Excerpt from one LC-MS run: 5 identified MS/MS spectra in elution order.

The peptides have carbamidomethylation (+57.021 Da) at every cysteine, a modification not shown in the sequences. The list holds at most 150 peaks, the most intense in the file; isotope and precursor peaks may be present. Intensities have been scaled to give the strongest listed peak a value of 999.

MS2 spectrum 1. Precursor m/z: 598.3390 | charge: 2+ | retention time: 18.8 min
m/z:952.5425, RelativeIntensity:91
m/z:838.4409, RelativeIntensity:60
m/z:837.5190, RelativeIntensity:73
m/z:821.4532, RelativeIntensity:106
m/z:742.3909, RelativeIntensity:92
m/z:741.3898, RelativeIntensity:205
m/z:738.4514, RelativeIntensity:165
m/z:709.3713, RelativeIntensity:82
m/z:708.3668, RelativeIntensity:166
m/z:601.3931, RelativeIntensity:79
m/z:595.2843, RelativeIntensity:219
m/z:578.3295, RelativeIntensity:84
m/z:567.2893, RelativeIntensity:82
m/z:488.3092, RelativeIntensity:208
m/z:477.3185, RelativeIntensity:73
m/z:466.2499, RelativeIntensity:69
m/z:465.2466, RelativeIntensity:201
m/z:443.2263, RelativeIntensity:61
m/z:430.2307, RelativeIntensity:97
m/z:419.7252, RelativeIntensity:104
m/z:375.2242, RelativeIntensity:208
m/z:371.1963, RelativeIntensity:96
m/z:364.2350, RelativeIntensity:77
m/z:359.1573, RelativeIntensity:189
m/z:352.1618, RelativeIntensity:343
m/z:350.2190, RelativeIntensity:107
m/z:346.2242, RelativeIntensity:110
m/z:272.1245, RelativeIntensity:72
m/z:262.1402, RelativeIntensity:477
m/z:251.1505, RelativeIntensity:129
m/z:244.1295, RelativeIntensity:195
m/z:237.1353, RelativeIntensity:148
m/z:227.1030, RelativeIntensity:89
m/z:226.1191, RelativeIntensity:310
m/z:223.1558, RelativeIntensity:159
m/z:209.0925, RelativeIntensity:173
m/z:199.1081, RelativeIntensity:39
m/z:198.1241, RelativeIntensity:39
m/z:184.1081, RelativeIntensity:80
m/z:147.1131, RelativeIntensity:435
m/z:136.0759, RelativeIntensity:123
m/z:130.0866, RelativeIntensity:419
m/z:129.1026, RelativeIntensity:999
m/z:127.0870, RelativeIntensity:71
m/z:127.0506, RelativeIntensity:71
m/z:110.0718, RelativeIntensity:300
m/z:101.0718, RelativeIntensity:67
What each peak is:
147.1131: y1 +K
262.1402: y2 +D
375.2242: y3 +L
488.3092: y4 +I
601.3931: y5 +I
738.4514: y6 +H
837.5190: y7 +V
952.5425: y8 +D
244.1295: b2 +DK
359.1573: b3 +D
595.2843: b5 +VH
708.3668: b6 +I
821.4532: b7 +I
129.1026: y1-H2O
130.0866: y1-NH3
226.1191: b2-H2O
227.1030: b2-NH3
567.2893: a5
223.1558: internal HI-CO
237.1353: internal VH
251.1505: internal HI
350.2190: internal VHI
352.1618: internal DVH
364.2350: internal HII
465.2466: internal DVHI
477.3185: internal HIIL
110.0718: Imm-H
466.2499: internal DVHI 13C
709.3713: b6 13C
Ranking:
- DKDVHIILDK 99%
Residues whose order the peaks leave open: D1-K2

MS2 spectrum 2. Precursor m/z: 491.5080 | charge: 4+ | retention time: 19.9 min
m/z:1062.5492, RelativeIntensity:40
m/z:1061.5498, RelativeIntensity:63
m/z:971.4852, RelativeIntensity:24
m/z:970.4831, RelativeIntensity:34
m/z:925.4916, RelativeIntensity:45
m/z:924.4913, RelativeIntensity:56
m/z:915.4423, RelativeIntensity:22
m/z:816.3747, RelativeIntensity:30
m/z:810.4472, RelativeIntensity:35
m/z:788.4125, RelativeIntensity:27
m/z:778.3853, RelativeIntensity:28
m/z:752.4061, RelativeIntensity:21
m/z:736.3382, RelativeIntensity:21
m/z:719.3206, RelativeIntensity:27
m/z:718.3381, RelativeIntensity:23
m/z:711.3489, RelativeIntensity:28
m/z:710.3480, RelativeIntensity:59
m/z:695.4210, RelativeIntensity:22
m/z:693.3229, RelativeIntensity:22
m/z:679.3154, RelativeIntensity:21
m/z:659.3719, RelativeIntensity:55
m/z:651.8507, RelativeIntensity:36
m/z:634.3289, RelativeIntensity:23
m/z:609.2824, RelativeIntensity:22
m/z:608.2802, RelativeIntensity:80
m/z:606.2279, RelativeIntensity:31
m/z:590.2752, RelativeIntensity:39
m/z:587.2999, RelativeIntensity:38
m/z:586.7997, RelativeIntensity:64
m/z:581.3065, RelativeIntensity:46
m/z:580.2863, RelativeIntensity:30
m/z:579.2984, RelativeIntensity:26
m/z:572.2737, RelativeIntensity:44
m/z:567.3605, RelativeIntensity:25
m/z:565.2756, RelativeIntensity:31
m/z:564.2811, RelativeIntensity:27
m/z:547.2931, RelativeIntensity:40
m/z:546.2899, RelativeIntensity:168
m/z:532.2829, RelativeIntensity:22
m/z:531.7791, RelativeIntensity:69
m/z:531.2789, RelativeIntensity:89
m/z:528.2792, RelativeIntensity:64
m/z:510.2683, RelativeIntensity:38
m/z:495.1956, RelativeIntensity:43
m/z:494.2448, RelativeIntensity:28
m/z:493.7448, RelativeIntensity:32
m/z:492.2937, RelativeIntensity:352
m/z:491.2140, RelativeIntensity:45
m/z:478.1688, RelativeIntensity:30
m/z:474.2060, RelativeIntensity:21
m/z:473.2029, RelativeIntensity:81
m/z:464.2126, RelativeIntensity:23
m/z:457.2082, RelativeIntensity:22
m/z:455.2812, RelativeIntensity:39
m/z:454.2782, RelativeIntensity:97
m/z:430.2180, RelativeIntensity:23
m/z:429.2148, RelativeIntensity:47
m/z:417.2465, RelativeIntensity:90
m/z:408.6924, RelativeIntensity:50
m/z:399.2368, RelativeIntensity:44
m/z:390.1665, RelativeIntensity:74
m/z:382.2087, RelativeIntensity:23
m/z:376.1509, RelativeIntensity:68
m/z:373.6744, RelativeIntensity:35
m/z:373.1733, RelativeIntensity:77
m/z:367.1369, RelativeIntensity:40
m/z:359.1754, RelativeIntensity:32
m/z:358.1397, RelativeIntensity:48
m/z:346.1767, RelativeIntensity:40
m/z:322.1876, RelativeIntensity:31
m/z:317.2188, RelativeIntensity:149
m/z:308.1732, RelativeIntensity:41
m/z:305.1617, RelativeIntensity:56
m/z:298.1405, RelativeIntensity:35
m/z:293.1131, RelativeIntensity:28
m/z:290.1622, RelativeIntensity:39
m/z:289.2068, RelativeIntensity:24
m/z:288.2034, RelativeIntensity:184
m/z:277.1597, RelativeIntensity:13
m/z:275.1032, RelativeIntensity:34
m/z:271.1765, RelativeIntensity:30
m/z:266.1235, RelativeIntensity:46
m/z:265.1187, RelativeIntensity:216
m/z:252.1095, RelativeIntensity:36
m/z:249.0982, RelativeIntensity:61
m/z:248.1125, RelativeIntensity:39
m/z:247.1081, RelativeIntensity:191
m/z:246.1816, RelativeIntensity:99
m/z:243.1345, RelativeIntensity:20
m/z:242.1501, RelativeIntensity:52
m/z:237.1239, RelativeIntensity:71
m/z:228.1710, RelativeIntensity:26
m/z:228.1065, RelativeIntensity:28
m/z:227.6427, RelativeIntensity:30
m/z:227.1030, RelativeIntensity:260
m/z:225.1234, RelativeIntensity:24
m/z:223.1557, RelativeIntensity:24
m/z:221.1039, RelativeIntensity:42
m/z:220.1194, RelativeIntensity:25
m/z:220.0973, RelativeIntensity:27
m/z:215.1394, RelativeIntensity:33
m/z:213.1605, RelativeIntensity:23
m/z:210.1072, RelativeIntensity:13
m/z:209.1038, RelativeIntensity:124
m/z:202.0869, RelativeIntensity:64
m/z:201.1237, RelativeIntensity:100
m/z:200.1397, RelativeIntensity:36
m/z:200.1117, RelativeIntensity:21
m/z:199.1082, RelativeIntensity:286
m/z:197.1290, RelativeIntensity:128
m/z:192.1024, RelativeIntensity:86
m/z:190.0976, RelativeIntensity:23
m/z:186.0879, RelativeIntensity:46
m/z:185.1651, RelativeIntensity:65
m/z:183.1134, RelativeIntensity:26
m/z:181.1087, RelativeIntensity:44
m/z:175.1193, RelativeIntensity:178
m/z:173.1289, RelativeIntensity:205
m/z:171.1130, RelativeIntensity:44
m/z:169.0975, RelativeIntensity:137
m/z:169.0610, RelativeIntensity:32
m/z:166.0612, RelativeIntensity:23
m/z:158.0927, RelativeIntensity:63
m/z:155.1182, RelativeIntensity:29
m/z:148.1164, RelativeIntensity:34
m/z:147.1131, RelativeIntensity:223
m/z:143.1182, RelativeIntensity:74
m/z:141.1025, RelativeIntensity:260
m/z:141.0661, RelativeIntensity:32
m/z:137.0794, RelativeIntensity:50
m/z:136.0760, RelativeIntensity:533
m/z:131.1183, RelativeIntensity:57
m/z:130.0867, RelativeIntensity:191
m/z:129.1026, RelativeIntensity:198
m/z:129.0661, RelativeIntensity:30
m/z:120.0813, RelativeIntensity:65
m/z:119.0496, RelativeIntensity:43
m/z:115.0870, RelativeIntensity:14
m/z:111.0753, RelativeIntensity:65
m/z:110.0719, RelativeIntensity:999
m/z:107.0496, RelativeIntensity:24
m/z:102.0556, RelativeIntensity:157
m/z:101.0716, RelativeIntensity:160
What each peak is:
147.1131: y1 +K
246.1816: y2 +V
317.2188: y3 +A
454.2782: y4 +H
227.6427: y4++
567.3605: y5 +L
695.4210: y6 +Q
810.4472: y7 +D
924.4913: y8 +N
1061.5498: y9 +H
531.2789: y9++
651.8507: y11++ +LQ
169.0975: b2 +AP
298.1405: b3 +E
129.1026: y1-H2O
130.0867: y1-NH3
228.1710: y2-H2O
586.7997: y10-NH3++
141.1025: a2
308.1732: internal HAV
322.1876: internal LHA
367.1369: internal HND
390.1665: internal PEY
491.2140: internal PEYT
495.1956: internal QHND
101.0716: Imm-Q
102.0556: Imm-E
110.0719: Imm-H
136.0760: Imm-Y
111.0753: Imm-H 13C
137.0794: Imm-Y 13C
148.1164: y1 13C
455.2812: y4 13C
531.7791: y9++ 13C
532.2829: y9++ 13C2
587.2999: y10-NH3++ 13C
925.4916: y8 13C
1062.5492: y9 13C
Ranking:
- APEYTVLQHNDQLHAVK 99%
Residues whose order the peaks leave open: A1-P2, Y4-V6, L7-Q8

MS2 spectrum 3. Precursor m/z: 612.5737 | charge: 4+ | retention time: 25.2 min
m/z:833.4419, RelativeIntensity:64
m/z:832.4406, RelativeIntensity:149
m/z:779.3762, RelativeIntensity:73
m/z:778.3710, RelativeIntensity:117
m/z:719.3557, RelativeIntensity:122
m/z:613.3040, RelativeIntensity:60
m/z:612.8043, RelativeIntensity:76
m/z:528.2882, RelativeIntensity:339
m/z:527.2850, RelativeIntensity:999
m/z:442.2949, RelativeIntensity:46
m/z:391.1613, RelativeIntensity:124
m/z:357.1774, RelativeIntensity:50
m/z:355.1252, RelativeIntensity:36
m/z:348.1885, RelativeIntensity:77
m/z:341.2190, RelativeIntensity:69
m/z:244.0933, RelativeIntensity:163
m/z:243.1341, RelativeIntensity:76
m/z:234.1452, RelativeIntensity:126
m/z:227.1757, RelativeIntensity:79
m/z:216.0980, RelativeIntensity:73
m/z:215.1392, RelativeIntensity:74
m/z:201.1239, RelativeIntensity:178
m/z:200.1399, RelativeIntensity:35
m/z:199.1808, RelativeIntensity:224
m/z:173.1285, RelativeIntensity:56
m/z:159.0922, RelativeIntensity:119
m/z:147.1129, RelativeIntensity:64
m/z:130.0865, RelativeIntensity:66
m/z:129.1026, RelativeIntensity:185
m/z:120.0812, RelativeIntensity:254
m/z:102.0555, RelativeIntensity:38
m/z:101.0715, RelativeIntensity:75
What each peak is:
147.1129: y1 +K
234.1452: y2 +S
719.3557: y6
832.4406: y7 +L
227.1757: b2 +LI
341.2190: b3 +N
129.1026: y1-H2O
130.0865: y1-NH3
199.1808: a2
244.0933: internal GGE
357.1774: internal INE
391.1613: internal NEF
102.0555: Imm-E
120.0812: Imm-F
833.4419: y7 13C
Ranking:
- LINEFVGGEKETNLALEENISK 90%
Residues whose order the peaks leave open: E4-A15, E17-I20

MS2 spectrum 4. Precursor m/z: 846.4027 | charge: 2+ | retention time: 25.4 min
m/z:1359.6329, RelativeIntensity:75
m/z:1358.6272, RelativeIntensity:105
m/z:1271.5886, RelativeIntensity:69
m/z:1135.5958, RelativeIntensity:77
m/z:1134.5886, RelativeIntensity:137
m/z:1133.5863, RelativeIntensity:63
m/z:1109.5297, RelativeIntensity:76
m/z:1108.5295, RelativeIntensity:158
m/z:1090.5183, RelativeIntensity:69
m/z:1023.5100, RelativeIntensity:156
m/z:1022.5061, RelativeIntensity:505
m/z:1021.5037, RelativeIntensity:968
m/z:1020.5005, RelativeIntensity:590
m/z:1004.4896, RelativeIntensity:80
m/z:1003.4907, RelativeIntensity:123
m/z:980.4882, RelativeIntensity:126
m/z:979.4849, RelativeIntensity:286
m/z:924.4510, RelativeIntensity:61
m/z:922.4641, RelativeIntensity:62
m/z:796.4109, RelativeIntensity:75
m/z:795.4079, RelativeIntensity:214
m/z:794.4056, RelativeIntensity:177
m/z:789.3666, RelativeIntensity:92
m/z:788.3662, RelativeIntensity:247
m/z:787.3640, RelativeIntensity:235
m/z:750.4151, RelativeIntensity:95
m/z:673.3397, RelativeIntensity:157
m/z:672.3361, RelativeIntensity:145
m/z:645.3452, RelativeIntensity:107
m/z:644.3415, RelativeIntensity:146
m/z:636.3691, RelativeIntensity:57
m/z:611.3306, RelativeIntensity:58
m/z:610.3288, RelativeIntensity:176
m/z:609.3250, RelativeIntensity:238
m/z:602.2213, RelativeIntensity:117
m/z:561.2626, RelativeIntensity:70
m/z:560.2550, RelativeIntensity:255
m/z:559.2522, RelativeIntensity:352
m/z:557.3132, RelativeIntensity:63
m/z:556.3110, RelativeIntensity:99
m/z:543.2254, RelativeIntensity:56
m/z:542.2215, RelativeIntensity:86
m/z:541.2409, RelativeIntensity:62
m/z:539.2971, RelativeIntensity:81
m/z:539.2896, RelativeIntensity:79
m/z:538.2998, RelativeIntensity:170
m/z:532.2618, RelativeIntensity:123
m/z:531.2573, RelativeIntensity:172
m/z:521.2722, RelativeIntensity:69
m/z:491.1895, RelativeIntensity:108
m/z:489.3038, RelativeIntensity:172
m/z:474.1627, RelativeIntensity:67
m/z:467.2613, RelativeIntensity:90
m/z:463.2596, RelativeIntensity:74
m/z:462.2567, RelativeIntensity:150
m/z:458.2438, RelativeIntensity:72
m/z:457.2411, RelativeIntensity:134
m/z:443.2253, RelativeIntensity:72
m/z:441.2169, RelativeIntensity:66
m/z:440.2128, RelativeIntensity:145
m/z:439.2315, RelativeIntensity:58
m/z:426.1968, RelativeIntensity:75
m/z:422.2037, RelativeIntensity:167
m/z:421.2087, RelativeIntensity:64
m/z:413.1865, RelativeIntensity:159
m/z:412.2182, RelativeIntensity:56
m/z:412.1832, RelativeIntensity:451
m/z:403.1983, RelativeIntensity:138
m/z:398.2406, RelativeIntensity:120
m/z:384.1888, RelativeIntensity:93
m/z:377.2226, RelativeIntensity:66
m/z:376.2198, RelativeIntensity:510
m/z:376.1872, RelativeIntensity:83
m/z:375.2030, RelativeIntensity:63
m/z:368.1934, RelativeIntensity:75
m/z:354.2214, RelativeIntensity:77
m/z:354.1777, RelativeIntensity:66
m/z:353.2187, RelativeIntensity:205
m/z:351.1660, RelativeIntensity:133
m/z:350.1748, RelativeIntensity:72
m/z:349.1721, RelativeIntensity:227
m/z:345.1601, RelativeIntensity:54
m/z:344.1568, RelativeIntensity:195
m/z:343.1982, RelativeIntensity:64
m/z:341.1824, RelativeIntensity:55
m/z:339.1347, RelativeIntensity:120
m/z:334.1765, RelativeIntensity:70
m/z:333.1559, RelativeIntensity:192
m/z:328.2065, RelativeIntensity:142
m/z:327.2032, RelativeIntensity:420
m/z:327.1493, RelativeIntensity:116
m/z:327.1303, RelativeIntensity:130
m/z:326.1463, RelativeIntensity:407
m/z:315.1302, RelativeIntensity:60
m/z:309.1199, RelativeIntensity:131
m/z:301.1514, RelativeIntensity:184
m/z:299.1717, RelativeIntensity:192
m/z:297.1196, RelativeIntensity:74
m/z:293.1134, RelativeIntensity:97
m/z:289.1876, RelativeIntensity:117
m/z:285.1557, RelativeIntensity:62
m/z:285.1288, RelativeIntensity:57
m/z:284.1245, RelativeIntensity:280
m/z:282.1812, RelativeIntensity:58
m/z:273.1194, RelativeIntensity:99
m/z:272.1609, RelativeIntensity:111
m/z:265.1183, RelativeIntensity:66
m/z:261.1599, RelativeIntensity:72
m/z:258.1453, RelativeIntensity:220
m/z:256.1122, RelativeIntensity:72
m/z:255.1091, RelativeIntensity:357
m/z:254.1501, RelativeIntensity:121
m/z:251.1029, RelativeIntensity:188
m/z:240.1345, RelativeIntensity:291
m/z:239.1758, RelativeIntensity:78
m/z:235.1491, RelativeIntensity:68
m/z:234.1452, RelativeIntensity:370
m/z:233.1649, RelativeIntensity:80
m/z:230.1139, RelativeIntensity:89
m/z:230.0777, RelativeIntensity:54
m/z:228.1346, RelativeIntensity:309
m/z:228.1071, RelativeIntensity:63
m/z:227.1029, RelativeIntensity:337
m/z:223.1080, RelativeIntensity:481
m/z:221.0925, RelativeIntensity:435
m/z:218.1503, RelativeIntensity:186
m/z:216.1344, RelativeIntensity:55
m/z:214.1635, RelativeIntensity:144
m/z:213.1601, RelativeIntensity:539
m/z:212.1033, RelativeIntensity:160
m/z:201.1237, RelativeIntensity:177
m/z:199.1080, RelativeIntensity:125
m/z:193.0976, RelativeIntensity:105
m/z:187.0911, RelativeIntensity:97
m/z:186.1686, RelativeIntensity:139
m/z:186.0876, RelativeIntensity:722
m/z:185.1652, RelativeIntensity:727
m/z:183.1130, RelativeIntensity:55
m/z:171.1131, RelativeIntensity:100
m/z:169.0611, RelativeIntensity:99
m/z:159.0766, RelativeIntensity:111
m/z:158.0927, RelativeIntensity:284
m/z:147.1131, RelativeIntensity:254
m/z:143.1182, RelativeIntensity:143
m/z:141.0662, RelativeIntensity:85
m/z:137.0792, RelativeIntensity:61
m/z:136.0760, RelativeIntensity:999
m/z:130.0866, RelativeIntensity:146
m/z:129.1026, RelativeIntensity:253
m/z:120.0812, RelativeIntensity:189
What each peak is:
147.1131: y1 +K
218.1503: y2 +A
289.1876: y3 +A
376.2198: y4 +S
489.3038: y5 +I
636.3691: y6 +F
750.4151: y7 +N
922.4641: y9 +GD
979.4849: y10 +G
1108.5295: y11 +E
1271.5886: y12 +Y
1358.6272: y13 +S
221.0925: b2 +YG
334.1765: b3 +I
421.2087: b4 +S
129.1026: y1-H2O
130.0866: y1-NH3
201.1237: y2-NH3
272.1609: y3-NH3
1090.5183: y11-H2O
403.1983: b4-H2O
193.0976: a2
212.1033: internal SAA-H2O
230.0777: internal GGD
230.1139: internal SAA
240.1345: internal GIS-H2O
258.1453: internal GIS
343.1982: internal ISAA
375.2030: internal NFI
120.0812: Imm-F
136.0760: Imm-Y
137.0792: Imm-Y 13C
377.2226: y4 13C
980.4882: y10 13C
1109.5297: y11 13C
1359.6329: y13 13C
Ranking:
- YGISYEGGDNFISAAK 99%
Residues whose order the peaks leave open: Y1-G2, G8-D9
Probably mixed in: VLNASAIPEGQFIDSK (2+, m/z 844.95): b2 213.1601, y2 234.1452, b3 327.2032, y3 349.1721, b4 398.2406, y4 462.2567, b6 556.3110, y5 609.3250, y7 794.4056, y9 1020.5005, y10 1133.5863

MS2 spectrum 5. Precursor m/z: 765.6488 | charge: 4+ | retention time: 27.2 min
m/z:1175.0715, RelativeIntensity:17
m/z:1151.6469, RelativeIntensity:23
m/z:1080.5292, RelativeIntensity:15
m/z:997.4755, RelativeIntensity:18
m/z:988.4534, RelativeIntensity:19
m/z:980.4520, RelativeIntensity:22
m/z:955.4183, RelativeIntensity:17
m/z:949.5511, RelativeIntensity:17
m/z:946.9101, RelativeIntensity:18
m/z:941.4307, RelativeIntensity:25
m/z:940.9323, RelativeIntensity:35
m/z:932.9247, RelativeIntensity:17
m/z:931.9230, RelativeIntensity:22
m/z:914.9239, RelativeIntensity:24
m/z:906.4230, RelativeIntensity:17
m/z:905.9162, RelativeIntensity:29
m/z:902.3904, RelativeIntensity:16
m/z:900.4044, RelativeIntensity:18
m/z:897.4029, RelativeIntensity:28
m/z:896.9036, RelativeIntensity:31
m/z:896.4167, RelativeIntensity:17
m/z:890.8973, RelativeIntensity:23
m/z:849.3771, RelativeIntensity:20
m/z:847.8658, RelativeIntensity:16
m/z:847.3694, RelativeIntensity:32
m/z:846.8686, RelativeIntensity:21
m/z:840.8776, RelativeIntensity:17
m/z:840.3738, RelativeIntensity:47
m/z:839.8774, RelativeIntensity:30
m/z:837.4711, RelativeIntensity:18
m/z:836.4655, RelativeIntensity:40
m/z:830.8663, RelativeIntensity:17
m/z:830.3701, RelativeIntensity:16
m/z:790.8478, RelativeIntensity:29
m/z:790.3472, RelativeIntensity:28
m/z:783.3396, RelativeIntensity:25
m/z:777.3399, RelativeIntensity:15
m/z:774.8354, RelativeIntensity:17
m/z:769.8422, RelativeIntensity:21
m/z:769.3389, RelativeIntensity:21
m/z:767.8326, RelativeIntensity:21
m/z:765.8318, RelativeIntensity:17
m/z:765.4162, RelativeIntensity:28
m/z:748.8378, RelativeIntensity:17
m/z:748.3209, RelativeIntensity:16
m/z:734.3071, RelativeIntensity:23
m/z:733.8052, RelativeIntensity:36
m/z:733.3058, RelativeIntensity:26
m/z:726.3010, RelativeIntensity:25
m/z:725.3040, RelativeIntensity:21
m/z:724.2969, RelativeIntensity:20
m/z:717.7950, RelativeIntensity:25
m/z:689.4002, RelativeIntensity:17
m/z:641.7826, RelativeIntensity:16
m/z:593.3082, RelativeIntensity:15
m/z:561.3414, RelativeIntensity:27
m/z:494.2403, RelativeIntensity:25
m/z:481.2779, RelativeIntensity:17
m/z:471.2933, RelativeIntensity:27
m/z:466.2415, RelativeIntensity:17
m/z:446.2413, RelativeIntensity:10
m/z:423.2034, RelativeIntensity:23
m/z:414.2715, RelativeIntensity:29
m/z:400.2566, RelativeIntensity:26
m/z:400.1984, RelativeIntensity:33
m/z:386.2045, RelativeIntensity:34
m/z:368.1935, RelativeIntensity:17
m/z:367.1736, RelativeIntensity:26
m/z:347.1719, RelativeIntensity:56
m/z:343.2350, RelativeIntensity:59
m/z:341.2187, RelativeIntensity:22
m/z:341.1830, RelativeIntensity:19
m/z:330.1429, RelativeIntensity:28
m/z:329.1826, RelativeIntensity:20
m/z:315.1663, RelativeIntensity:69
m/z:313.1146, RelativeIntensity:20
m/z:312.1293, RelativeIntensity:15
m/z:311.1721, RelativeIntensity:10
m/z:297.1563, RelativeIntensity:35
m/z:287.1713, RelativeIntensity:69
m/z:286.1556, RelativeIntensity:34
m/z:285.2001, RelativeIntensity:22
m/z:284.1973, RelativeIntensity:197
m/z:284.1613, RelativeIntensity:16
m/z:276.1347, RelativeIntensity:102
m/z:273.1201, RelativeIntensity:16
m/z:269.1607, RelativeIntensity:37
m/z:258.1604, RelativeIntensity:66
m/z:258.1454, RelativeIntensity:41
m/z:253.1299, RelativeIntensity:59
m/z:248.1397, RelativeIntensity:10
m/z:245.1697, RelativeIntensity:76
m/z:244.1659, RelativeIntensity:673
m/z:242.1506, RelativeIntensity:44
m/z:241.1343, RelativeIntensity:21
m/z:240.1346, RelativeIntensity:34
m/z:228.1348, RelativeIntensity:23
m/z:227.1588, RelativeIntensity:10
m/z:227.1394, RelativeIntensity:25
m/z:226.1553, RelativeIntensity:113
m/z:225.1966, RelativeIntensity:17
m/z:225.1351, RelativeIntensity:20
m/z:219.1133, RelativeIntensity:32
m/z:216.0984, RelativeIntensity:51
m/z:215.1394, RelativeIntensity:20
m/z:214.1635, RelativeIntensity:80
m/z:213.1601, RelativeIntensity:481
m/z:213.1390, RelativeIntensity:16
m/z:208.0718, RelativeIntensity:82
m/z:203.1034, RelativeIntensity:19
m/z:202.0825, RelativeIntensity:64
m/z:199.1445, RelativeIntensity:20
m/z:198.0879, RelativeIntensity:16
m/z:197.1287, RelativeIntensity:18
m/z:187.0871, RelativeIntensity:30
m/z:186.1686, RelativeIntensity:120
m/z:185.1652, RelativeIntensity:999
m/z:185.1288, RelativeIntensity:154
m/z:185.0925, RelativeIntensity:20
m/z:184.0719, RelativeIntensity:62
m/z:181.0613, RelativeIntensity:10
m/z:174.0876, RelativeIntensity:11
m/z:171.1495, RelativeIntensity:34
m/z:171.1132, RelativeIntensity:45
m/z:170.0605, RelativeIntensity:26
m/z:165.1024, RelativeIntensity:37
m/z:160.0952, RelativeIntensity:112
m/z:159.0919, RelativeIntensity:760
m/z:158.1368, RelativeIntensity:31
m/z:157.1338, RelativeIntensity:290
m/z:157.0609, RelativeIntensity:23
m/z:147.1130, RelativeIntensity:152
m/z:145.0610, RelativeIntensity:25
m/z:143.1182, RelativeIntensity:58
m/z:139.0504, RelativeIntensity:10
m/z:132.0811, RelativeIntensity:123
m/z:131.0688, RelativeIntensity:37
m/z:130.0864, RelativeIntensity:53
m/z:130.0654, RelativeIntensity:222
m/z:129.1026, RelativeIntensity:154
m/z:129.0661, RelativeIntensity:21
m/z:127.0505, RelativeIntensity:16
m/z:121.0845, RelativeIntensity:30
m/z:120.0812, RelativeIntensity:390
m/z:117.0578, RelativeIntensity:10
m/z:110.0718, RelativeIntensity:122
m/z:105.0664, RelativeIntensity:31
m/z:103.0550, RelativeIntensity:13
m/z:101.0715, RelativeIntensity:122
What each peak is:
147.1130: y1 +K
244.1659: y2 +P
343.2350: y3 +V
414.2715: y4 +A
561.3414: y5 +F
689.4002: y6 +Q
836.4655: y7 +F
949.5511: y8 +L
1151.6469: y10 +TT
1175.0715: y20++
213.1601: b2 +VI
284.1973: b3 +A
129.1026: y1-H2O
130.0864: y1-NH3
226.1553: y2-H2O
227.1394: y2-NH3
185.1652: a2
127.0505: internal GS-H2O
143.1182: internal LG-CO
145.0610: internal GS
157.1338: internal IA-CO
171.1132: internal LG
184.0719: internal GSG-H2O
185.0925: internal TT-H2O
185.1288: internal IA
197.1287: internal VP
202.0825: internal GSG
203.1034: internal TT
215.1394: internal TL
219.1133: internal FA
240.1346: internal LGS-H2O
242.1506: internal ALG
248.1397: internal FQ-CO
258.1454: internal LGS
276.1347: internal FQ
315.1663: internal LGSG
329.1826: internal ALGS
347.1719: internal QFA
367.1736: internal QHT
423.2034: internal FQF
446.2413: internal QFAV
494.2403: internal FQFA
101.0715: Imm-Q
110.0718: Imm-H
120.0812: Imm-F
121.0845: Imm-F 13C
158.1368: internal IA-CO 13C
186.1686: a2 13C
214.1635: b2 13C
227.1588: y2-H2O 13C
245.1697: y2 13C
285.2001: b3 13C
837.4711: y7 13C
Ranking:
- VIALGSGIENDDKQHTTETTLFQFAVPK 90%
Residues whose order the peaks leave open: V1-I2, L4-I8, E9-E18

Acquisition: Proteins were proteolysed with trypsin. Which instrument? Q Exactive.